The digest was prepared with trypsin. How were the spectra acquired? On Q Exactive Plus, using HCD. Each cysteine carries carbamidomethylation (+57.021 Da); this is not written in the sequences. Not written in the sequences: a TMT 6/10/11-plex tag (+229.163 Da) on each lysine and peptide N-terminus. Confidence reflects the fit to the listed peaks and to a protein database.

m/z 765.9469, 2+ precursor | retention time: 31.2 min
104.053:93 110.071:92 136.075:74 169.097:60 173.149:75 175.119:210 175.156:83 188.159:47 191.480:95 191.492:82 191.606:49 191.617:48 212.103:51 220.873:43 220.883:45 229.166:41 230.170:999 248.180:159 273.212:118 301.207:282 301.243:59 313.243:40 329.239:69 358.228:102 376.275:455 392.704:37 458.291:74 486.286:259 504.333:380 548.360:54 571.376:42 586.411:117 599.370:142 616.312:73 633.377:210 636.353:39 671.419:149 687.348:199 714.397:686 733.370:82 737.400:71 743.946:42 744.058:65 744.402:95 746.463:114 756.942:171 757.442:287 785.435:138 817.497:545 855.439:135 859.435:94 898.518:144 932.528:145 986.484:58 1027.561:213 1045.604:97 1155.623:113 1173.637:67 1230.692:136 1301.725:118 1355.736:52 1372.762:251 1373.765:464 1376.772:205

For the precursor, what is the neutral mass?
1529.879 Da, calculated as (m/z − 1.00728) × 2.

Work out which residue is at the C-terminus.
Lysine, written K.

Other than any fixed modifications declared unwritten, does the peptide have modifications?
No, none to report.

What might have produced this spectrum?
AGQLDALEQK
Reliability: confident

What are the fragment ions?
* 376.275 = y1 +K
* 504.333 = y2 +Q
* 633.377 = y3 +E
* 746.463 = y4 +L
* 817.497 = y5 +A
* 932.528 = y6 +D
* 1045.604 = y7 +L
* 1230.692 = y9 +GQ
* 301.207 = b1 +A
* 358.228 = b2 +G
* 486.286 = b3 +Q
* 599.370 = b4 +L
* 714.397 = b5 +D
* 785.435 = b6 +A
* 898.518 = b7 +L
* 1027.561 = b8 +E
* 1155.623 = b9 +Q
* 273.212 = a1
* 458.291 = a3
* 571.376 = a4
* 757.442 = a6
* 756.942 = parent-H2O++
* 230.170 = whole tag

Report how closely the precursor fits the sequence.
The calculated m/z is 765.9482, so the error is -1.7 ppm.